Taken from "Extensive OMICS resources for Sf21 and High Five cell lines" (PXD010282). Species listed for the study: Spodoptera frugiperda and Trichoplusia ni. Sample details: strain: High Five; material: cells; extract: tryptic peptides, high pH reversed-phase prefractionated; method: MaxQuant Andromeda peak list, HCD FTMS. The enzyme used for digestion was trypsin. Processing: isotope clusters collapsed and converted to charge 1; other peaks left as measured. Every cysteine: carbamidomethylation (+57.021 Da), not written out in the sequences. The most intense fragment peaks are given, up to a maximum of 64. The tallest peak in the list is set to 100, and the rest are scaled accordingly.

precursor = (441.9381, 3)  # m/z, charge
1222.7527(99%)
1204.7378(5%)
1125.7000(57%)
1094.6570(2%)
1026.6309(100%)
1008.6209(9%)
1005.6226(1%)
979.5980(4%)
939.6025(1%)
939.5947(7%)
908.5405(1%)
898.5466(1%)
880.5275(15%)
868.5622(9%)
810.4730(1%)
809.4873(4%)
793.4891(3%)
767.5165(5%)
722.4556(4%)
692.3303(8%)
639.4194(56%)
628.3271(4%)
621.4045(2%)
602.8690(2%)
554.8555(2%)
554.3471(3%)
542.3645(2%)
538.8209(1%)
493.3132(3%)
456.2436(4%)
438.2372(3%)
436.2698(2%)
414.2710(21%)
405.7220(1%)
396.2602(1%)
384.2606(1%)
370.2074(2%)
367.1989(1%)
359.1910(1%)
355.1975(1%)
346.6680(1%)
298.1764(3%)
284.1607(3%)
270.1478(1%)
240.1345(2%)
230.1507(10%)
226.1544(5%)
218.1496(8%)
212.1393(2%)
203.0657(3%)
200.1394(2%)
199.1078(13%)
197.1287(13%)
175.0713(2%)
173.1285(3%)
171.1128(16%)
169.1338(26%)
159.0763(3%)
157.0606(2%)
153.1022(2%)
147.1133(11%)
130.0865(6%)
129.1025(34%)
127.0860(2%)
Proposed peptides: {"TPVSATKPKPVAK": "99%"}
Modifications: none
Monoisotopic mass: 1322.7922 Da
Neutral mass: 1322.792 Da
Order not shown by the fragments: P10-V11
Peak identities:
y10+: 1026.6309
y12+: 1222.7527
y11+: 1125.7000
y6+: 639.4194
y1-H2O+: 129.1025
int PV-CO: 169.1338
y4+: 414.2710
a2+: 171.1128
b2+: 199.1078
int PV: 197.1287
y1+: 147.1133
int TK: 230.1507
y8+: 868.5622
y10-H2O+: 1008.6209
y2+: 218.1496
y1-NH3+: 130.0865
y12-H2O+: 1204.7378
y7+: 767.5165
int KP: 226.1544
b5+: 456.2436
int PVS: 284.1607
b3+: 298.1764
b5-H2O+: 438.2372
int PKPVA: 493.3132
y11-H2O++: 554.3471
int SA: 159.0763
int TK-H2O: 212.1393
y2-H2O+: 200.1394
y5+: 542.3645
y12-H2O++: 602.8690
y4-H2O+: 396.2602
y9+: 939.6025
int PVSA: 355.1975
b4-H2O+: 367.1989
y7++: 384.2606
int VSAT: 359.1910